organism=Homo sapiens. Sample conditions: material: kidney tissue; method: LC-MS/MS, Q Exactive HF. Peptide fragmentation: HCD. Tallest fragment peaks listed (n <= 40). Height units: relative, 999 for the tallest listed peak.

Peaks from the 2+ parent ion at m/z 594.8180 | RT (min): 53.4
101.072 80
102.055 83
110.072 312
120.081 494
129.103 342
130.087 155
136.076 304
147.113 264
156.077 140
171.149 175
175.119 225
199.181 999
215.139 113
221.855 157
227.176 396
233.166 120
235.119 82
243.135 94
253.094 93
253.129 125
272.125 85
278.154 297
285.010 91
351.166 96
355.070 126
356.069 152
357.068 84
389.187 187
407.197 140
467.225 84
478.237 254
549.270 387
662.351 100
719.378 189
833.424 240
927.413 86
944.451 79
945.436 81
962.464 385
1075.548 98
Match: LLENGLAAEMK
Confidence: 99%
Mods: none; Monoisotopic mass: 1187.6220 Da; Share of listed intensity explained: 62%; Bonds covered: 10 of 10; Protein: Barttin (BSND, Q8WZ55); Species: Homo sapiens; Observed mass: 1187.621 Da
Explained peaks:
immonium E: 102.055
y1-H2O: 129.103
y1-NH3: 130.087
y1: 147.113
a2: 199.181
LE-CO internal: 215.139
b2: 227.176
LE internal: 243.135
AAE internal: 272.125
y2: 278.154
y3-H2O: 389.187
y3: 407.197
y4: 478.237
y5: 549.270
y6: 662.351
y7: 719.378
y8: 833.424
y9-H2O: 944.451
y9-NH3: 945.436
y9: 962.464
y10: 1075.548